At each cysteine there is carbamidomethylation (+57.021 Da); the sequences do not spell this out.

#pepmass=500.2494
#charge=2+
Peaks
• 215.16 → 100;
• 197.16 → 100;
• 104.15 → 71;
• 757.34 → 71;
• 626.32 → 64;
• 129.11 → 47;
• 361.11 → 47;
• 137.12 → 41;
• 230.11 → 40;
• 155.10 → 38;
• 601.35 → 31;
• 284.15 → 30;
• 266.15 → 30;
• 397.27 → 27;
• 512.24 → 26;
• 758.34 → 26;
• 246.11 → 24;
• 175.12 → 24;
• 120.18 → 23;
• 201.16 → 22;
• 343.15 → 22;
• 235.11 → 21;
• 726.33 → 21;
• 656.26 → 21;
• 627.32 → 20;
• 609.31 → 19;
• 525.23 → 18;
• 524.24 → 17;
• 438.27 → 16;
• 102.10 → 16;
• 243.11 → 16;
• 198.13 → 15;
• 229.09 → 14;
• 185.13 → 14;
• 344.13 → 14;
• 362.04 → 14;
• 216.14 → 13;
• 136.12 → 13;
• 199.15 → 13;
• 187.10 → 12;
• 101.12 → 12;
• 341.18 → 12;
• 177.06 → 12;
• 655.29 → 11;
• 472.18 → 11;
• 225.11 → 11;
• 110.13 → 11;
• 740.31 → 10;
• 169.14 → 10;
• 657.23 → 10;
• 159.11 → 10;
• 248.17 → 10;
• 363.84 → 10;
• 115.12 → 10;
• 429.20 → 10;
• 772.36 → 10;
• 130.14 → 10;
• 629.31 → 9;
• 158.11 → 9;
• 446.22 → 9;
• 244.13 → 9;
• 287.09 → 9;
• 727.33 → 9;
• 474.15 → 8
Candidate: EIMNDLEK[Label:13C(6)15N(2)] (0.99)
Calculated monoisotopic mass: 998.4834 Da
Error: +0.9 ppm
Bond coverage: 6 of 7
Organism: Homo sapiens
Measured neutral mass: 998.484 Da
Residues the ladder does not order: E1-I2
Marked peaks:
102.10,a1+
104.15,imm(M)
137.12,y1-H2O+
155.10,y1+
215.16,a2+
225.11,b2-H2O+
243.11,b2+
266.15,y2-H2O+
284.15,y2+
397.27,y3+
512.24,y4+
609.31,y5-NH3+
626.32,y5+
627.32,y5+ 13C
740.31,y6-NH3+
757.34,y6+
758.34,y6+ 13C

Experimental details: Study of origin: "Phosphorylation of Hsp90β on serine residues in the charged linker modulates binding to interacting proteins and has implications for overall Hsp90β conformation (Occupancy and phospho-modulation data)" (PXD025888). Derived from Homo sapiens. The instrument was Orbitrap Fusion. The fragment scans are low resolution (about ±0.5 m/z).